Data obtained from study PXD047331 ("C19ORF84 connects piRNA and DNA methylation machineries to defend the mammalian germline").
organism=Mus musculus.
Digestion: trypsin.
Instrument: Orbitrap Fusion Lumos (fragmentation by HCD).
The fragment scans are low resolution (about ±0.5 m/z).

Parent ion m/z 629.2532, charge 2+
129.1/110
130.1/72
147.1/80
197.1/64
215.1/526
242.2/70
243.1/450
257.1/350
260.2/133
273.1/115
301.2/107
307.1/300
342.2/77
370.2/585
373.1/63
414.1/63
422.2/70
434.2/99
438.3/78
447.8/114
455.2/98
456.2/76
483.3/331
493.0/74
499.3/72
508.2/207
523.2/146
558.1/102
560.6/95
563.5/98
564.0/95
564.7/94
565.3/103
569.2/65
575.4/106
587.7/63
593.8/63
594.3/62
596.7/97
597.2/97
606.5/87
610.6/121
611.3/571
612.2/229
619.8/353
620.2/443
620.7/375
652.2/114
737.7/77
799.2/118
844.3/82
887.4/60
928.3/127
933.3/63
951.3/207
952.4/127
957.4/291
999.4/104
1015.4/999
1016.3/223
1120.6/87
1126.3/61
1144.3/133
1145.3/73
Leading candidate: LESEM(ox)ETDC(cam)K (prob. 0.99)
Modifications: oxidation on M5 and carbamidomethylation on C9
Chemical formula: C48H80N12O23S2
Theoretical neutral mass: 1256.4901 Da
Precursor mass error: +1.4 ppm
Share of listed intensity explained: 43%
Residues whose order the peaks leave open: none
Peak assignments:
m/z 129.1: y1-18
m/z 147.1: y1
m/z 215.1: a2
m/z 243.1: b2
m/z 307.1: y2
m/z 422.2: y3
m/z 499.3: y8-18^2+
m/z 508.2: y8^2+
m/z 523.2: y4
m/z 620.2: p-18^2+
m/z 652.2: y5
m/z 799.2: y6
m/z 928.3: y7
m/z 933.3: b8-18
m/z 951.3: b8
m/z 952.4: b8 isotope
m/z 1015.4: y8
m/z 1016.3: y8 isotope
m/z 1126.3: y9-18
m/z 1144.3: y9
m/z 1145.3: y9 isotope